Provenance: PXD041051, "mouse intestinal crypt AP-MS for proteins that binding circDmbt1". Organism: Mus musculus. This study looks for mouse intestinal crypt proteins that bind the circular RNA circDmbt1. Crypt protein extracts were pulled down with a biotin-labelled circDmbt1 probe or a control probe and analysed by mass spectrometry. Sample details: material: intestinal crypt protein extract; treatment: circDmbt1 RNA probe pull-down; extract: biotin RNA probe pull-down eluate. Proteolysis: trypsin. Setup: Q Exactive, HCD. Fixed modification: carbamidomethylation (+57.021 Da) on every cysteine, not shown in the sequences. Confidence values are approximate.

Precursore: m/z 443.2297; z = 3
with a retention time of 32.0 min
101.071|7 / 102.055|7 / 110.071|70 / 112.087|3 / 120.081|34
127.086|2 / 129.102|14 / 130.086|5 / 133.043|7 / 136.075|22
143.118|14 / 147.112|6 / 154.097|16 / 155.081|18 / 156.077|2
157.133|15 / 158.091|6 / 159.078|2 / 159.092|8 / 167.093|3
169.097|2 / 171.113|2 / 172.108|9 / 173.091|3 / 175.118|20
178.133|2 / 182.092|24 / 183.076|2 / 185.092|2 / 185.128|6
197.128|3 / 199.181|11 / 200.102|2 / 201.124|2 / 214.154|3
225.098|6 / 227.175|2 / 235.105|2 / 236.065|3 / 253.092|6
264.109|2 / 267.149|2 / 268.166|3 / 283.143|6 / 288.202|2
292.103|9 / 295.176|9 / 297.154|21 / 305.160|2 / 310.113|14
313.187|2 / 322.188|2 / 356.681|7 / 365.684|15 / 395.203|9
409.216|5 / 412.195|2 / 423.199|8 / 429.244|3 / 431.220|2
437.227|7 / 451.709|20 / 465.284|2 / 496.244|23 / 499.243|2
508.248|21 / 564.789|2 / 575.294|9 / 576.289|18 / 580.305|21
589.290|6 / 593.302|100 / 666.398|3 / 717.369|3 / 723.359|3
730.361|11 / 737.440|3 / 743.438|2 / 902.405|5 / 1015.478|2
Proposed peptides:
  QAILGDHPSSFR	99%
Molecular formula: C58H90N18O18
Calculated mass: 1326.6680 Da
Error: -0.6 ppm
Matched intensity: 73%
Bond coverage: 10 of 11
Taxon: Mus musculus
Order taken from the database: Q1-A2
Fragment annotation: y5+ (593.30), imm(H) (110.07), imm(F) (120.08), b2-H2O+ (182.09), y4+ (496.24), b6-H2O+ (580.31), y5++ (297.15), y9++ (508.25), y8++ (451.71), y1+ (175.12), y6++ (365.68), internal AI-CO (157.13), internal LG-CO (143.12), internal GDH (310.11), internal IL-CO (199.18), y6+ (730.36), y5-H2O+ (575.29), a2+ (172.11), b3-H2O+ (295.18), y7++ (423.20), a1+ (101.07), precursor-H2O+++ (437.23), y6-H2O++ (356.68), internal DH (253.09), internal AI (185.13), internal DH-CO (225.10), y1-NH3+ (158.09), y8+ (902.41), y3+ (409.22), imm(R-NH3) (112.09), b7-H2O+ (717.37), y2-NH3+ (305.16), internal LG (171.11), internal PS (185.09), y9-H2O++ (499.24), b2-NH3+ (183.08), y10++ (564.79), y9+ (1015.48), b2+ (200.10), b5-H2O+ (465.28), y2+ (322.19), b3+ (313.19), internal IL (227.18), internal SF (235.11)